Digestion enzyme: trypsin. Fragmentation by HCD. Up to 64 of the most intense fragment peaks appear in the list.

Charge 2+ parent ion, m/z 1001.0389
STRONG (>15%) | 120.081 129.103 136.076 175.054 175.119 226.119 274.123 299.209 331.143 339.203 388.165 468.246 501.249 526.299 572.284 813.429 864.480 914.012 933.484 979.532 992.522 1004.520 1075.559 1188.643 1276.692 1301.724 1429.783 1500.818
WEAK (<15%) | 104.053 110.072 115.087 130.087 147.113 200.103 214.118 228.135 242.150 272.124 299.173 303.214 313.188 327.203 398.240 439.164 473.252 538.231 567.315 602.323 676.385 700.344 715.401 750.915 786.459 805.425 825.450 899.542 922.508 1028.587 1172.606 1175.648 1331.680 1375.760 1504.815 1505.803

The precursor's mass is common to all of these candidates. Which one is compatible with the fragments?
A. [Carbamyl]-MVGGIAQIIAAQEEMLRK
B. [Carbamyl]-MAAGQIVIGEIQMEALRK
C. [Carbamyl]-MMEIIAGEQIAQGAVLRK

Result: A, [Carbamyl]-MVGGIAQIIAAQEEMLRK. b and y ions that find a matching peak: 23 for A, 4 for B and 4 for C.

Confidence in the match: 99%
Peak identities:
| m/z | ion |
|---|---|
| 104.053 | immonium M |
| 129.103 | y1-H2O |
| 130.087 | y1-NH3 |
| 147.113 | y1 |
| 175.054 | b1 |
| 200.103 | AQ internal |
| 214.118 | VGG internal |
| 228.135 | GGI internal |
| 242.150 | QI internal |
| 274.123 | b2 |
| 299.173 | GGIA internal |
| 303.214 | y2 |
| 313.188 | IAQ internal |
| 327.203 | VGGI internal |
| 331.143 | b3 |
| 388.165 | b4 |
| 473.252 | a5 |
| 501.249 | b5 |
| 572.284 | b6 |
| 676.385 | y5 |
| 700.344 | b7 |
| 715.401 | y12^2 |
| 750.915 | y13^2 |
| 805.425 | y6 |
| 813.429 | b8 |
| 864.480 | y16^2 |
| 914.012 | y17^2 |
| 933.484 | y7 |
| 979.532 | b10-H2O |
| 992.522 | precursor-NH3^2 |
| 1004.520 | y8 |
| 1075.559 | y9 |
| 1188.643 | y10 |
| 1301.724 | y11 |
| 1429.783 | y12 |
| 1500.818 | y13 |